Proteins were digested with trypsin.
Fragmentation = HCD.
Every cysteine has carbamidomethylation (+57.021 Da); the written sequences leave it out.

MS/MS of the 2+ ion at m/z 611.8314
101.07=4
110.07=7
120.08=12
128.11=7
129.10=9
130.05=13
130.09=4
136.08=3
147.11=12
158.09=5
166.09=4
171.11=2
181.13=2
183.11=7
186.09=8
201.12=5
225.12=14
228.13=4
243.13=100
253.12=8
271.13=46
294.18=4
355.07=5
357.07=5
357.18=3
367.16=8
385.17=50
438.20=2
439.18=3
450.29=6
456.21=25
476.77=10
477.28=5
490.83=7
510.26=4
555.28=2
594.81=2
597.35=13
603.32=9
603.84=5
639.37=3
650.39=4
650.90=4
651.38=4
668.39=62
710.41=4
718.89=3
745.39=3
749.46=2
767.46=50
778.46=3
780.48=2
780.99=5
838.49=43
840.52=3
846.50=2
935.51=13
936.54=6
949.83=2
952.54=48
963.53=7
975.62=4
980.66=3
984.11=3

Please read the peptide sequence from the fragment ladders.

The precursor's neutral mass is 1221.648 Da, given m/z 611.8314 and charge 2+.

y series | from C-terminus | start H2O + H+ (19.018):
y1 147.11: +128.09 = K
y2 294.18: +147.07 = F
y3 450.29: +156.11 = R
y4 597.35: +147.06 = F
y5 668.39: +71.04 = A
y6 767.46: +99.07 = V
y7 838.49: +71.03 = A
y8 952.54: +114.05 = N
From the last y ion up to MH+: 270.12 = residues left unassigned

b series, read from the N-terminus, beginning at a proton (1.007):
b ion 271.13: +270.12 = residues left unassigned
b ion 385.17: +114.04 = N
b ion 456.21: +71.04 = A
b ion 555.28: +99.07 = V

So far the sequence reads [270.12]NAVAFRFK, with masses in place of the unread parts.

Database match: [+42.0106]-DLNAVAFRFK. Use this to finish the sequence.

- [+42.0106]-DL: calculated 270.122, observed 270.12
Calculated mass 1221.651 Da; observed 1221.648 Da.

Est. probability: 99%
Fragment ions:
120.08: imm F
129.10: y1-H2O
130.05: a1
130.09: y1-NH3
147.11: y1
158.09: int. NA-CO
171.11: int. AV
186.09: int. NA
228.13: int. LN
243.13: a2
253.12: b2-H2O
271.13: b2
294.18: y2
357.18: a3
367.16: b3-H2O
385.17: b3
438.20: b4-H2O
439.18: b4-NH3
450.29: y3
456.21: b4
476.77: y8^2
555.28: b5
597.35: y4
603.32: p-NH3^2
668.39: y5
767.46: y6
838.49: y7
935.51: y8-NH3
952.54: y8